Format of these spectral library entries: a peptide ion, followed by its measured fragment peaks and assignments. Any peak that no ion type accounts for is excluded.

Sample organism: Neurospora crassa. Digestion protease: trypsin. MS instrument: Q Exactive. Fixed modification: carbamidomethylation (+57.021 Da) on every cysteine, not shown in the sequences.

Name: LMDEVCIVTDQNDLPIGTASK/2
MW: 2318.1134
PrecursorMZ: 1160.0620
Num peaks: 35
129.102 7 y(1)-H2O
133.043 8 Imm-C(cam)
213.159 6 int IV
216.135 6 y(2)-H2O
217.137 10 a(2)
234.145 14 y(2)
245.076 26 int DE
245.130 11 b(2)
246.127 14 int CI-CO
247.075 6 int MD
260.106 8 int VC
274.122 17 int CI
305.183 16 y(3)
344.145 28 int DEV
360.158 19 b(3)
369.213 7 int PIGT
371.138 7 int EVC-H2O
373.190 16 int VCI
376.118 21 int MDE
389.148 6 int EVC
406.228 6 y(4)
445.239 7 y(5)-H2O
463.251 41 y(5)
475.184 15 int MDEV
489.202 15 b(4)
560.272 7 a(5)
588.269 10 b(5)
655.381 12 y(7)-H2O
673.387 100 y(7)
748.296 6 b(6)
786.475 16 y(8)
901.488 6 y(9)
1258.605 7 y(12)
1359.662 11 y(13)
1458.736 10 y(14)
Reliability: 0.99

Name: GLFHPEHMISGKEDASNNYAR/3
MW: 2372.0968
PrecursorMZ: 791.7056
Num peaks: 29
104.053 10 Imm-M
110.072 100 Imm-H
120.081 34 Imm-F
136.076 8 Imm-Y
143.118 15 a(2)
175.119 25 y(1)
186.123 9 int GK
257.140 18 int FH-CO
269.106 8 int HM
285.134 20 int FH
346.150 8 int HPE-H2O
364.159 18 int HPE
409.701 16 b(7)++
427.246 29 a(4)
455.241 24 b(4)
475.221 9 b(8)++
495.202 22 int PEHM
608.282 9 int PEHMI
724.335 19 y(6)
795.373 42 y(7)
818.393 20 b(7)
846.893 14 y(15)++
910.403 29 y(8)
949.437 13 b(8)
959.940 27 y(17)++
1039.438 40 y(9)
1224.549 16 y(11)
1311.593 40 y(12)
1424.685 14 y(13)
Reliability: 0.99

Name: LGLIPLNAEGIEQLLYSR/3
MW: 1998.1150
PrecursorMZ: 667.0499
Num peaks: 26
101.071 18 Imm-Q
102.055 20 Imm-E
136.076 34 Imm-Y
143.118 18 a(2)
158.092 18 y(1)-NH3
171.113 29 b(2)
175.119 50 y(1)
183.149 36 int IP-CO
211.144 30 int IP
240.097 19 int EQ-H2O
245.125 14 y(2)-NH3
258.108 12 int EQ
262.150 32 y(2)
284.197 100 b(3)
325.187 47 int PLN
369.286 27 a(4)
396.224 21 int PLNA
397.280 16 b(4)
425.214 81 y(3)
525.265 19 int PLNAE
538.298 92 y(4)
582.288 14 int PLNAEG
651.382 55 y(5)
779.440 44 y(6)
908.483 52 y(7)
1078.589 27 y(9)
Reliability: 0.90